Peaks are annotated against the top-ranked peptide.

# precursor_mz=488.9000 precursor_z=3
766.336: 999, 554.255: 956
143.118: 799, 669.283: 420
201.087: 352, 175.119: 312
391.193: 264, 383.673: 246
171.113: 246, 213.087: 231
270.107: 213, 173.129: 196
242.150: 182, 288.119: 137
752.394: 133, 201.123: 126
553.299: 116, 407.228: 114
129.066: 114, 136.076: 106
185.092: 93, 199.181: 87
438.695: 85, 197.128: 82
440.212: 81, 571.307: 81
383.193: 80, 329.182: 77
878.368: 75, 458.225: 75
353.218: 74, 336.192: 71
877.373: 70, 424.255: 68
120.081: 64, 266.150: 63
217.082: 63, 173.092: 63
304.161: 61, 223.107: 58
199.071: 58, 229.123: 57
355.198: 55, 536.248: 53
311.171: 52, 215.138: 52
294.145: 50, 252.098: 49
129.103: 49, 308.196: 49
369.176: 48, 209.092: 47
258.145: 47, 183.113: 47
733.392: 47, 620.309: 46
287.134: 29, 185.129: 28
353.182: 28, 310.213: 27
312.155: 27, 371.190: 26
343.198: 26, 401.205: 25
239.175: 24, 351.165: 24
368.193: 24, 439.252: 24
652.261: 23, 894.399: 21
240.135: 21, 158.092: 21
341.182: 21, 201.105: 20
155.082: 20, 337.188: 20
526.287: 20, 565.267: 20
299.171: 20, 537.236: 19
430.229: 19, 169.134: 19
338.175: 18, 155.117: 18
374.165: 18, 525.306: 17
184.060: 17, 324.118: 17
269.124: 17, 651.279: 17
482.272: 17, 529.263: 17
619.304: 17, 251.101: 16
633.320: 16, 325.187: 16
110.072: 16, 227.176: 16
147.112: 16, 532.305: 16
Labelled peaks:
imm(Y): 136.076
a2: 143.118
y1-NH3: 158.092
b2: 171.113
int. AE-CO: 173.092
int. SL-CO: 173.129
y1: 175.119
int. SL-H2O: 183.113
int. PD-CO: 185.092
int. LA: 185.129
int. ES-H2O: 199.071
int. AE: 201.087
int. SL: 201.123
int. PD: 213.087
int. ES: 217.082
int. YS-CO: 223.107
b3: 242.150
int. YS: 251.101
int. AES-H2O: 270.107
y2-NH3: 287.134
int. AES: 288.119
y2: 304.161
int. SLQ-H2O: 311.171
int. SLQ: 329.182
a4: 343.198
b4-H2O: 353.182
b4: 371.190
y3-NH3: 374.165
y6^2: 383.673
y3: 391.193
int. LAES: 401.205
a5: 430.229
y7-H2O^2: 438.695
b5-H2O: 440.212
b5: 458.225
y4-H2O: 536.248
b6-H2O: 553.299
y4: 554.255
b6: 571.307
y5-H2O: 651.279
y5-NH3: 652.261
y5: 669.283
y6: 766.336
y7-NH3: 877.373
y7: 894.399
Call: GLAESLQPDYSER, fairly confident, 90%
PTMs: none; Elemental formula: C62H97N17O24; Calculated mass: 1463.6892 Da; Error: -7.5 ppm; Intensity explained: 76%; Bond coverage: 11 of 12

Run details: The origin of the sample is Homo sapiens. Peptides were generated by digestion with trypsin. Fragment ions were generated by HCD.